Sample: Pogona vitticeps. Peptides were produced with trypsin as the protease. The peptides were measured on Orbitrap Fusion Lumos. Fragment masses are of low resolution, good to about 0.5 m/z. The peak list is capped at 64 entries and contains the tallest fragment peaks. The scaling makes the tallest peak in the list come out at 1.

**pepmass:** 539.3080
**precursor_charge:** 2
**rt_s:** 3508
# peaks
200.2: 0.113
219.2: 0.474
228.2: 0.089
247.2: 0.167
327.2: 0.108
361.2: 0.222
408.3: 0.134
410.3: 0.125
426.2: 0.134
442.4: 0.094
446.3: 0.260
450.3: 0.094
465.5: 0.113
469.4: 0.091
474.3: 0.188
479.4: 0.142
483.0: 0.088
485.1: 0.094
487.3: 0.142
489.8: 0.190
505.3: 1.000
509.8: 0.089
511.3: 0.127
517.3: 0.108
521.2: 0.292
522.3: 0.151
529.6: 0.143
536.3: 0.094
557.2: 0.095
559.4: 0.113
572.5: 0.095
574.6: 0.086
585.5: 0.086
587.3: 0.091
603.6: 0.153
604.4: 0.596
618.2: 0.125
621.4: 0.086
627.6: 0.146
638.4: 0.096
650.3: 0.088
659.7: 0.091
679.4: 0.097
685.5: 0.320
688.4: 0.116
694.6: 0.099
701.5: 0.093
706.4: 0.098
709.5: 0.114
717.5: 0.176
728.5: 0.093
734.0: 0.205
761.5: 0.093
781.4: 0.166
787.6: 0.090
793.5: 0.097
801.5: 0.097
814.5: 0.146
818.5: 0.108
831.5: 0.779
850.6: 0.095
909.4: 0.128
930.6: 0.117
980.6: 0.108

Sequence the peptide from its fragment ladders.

For precursor m/z 539.3080 and charge 2+: neutral mass 1076.601 Da.

Start at 19.018 (water plus a proton) and follow the y series from the C-terminus:
y(n) 408.3: +389.3 = a gap (residues unknown)
y(n) 505.3: +97.0 = P
y(n) 604.4: +99.1 = V
y(n) 717.5: +113.1 = L/I
y(n) 831.5: +114.0 = N
y(n) 930.6: +99.1 = V
From the final y ion to the full peptide (MH+): 147.0 = F

b ladder from the N-terminus, baseline proton = 1.007:
b2 247.2: +246.2 = perhaps D + M, or F + V, or M(+15.99) + V (order unknown)
b3 361.2: +114.0 = N
b4 474.3: +113.1 = L/I

Combined: FVNLVP[gap 389.3]. These steps give only the mass of each gap. I and L are not distinguished.

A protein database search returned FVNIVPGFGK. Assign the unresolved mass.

GFGK accounts for the 389.3 gap (calc. 389.206).
Calculated mass 1076.602 Da; observed 1076.601 Da.

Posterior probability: 0.99
Assigned peaks: 505.3 -> y5; 831.5 -> y8; 604.4 -> y6; 219.2 -> a2; 446.3 -> a4; 361.2 -> b3; 474.3 -> b4; 717.5 -> y7; 247.2 -> b2; 814.5 -> y8-NH3; 408.3 -> y4; 930.6 -> y9; 709.5 -> b7-H2O; 587.3 -> y6-NH3